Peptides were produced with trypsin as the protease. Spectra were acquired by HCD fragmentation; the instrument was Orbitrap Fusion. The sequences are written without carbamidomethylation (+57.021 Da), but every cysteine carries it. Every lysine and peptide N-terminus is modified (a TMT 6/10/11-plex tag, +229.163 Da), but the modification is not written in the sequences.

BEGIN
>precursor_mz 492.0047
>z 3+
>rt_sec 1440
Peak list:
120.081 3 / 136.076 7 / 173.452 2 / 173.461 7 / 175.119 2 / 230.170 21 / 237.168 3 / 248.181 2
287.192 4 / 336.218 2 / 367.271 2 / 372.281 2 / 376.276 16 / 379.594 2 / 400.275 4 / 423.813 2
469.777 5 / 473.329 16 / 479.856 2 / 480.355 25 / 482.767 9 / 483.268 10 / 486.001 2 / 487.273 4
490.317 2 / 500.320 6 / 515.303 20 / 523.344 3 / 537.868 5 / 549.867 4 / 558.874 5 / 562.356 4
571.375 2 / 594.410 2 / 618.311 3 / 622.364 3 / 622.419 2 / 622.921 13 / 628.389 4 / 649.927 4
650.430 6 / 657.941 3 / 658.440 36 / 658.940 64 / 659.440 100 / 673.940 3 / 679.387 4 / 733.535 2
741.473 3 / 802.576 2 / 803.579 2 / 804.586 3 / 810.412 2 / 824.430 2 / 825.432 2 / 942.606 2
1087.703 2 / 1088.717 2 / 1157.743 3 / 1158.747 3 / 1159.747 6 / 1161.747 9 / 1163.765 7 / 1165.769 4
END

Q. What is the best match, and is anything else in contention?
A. GIDLLKK (90%); else GLDLLKK (10%)
Leucine and isoleucine cannot be told apart here.

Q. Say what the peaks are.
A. {"cleaved tag": 230.170, "b1": 287.192, "y2^2": 367.271, "a2": 372.281, "y1": 376.276, "b2": 400.275, "y3^2": 423.813, "y4^2": 480.355, "precursor-H2O^3": 486.001, "b3": 515.303, "y5^2": 537.868, "b6^2": 549.867, "y6^2": 594.410, "b4": 628.389, "y2": 733.535, "b5": 741.473}